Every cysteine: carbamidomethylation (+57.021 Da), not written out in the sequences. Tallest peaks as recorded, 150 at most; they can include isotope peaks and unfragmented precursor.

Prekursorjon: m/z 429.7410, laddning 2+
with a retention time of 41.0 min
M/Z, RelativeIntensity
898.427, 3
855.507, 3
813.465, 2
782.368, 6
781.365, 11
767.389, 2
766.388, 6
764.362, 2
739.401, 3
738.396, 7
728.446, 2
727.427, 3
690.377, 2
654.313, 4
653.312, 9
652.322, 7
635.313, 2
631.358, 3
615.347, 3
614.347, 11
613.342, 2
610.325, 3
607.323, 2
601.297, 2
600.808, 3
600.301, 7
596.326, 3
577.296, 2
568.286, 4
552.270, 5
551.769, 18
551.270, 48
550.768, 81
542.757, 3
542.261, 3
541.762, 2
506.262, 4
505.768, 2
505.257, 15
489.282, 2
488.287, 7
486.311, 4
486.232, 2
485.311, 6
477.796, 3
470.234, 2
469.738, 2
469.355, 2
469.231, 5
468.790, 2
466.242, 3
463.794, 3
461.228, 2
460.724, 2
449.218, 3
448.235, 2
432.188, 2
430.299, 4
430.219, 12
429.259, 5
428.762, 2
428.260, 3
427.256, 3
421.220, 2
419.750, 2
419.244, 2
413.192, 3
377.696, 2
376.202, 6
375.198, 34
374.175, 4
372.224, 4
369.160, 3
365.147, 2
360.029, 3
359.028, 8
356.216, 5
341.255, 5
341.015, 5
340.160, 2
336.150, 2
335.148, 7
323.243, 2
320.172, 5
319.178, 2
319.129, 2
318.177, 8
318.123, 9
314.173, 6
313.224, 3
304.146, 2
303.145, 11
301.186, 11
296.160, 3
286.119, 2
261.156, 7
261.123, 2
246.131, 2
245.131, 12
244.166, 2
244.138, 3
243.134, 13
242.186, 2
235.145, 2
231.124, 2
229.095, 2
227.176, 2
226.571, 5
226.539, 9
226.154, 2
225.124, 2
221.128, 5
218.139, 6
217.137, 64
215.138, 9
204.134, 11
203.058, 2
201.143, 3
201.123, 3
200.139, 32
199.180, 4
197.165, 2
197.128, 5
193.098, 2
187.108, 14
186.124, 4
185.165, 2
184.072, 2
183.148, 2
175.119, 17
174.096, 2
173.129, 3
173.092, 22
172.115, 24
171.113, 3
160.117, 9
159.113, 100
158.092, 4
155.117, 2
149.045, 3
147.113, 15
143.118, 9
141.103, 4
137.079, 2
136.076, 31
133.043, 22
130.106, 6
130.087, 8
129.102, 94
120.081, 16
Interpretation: MLEIAKPG
ID confidence: 85%
Formula: C38H67N9O11S
Calculated mass: 857.4681 Da
Share of listed intensity explained: 13%
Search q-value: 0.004
Protein match: Xaa-Pro aminopeptidase (Ferpe_0658, H9UB94)
Precursor neutral mass: 857.467 Da
Residues whose order the peaks leave open: P7-G8
Labelled peaks:
  217.137 a2
  173.092 y2
  245.131 b2
  301.186 y3
  614.347 y6
  218.139 a2 M+1
  485.311 y5
  374.175 b3
  486.311 y5 M+1
  372.224 y4
  615.347 y6 M+1
  727.427 y7
  421.220 precursor-NH3++
  174.096 y2 M+1

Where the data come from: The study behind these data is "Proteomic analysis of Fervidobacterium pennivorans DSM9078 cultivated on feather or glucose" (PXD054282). The sample was obtained from Fervidobacterium pennivorans DSM 9078. Recorded for this sample: strain: DSM 9078; genome: CP003260. Protease used: trypsin. The instrument used was Orbitrap Exploris 480.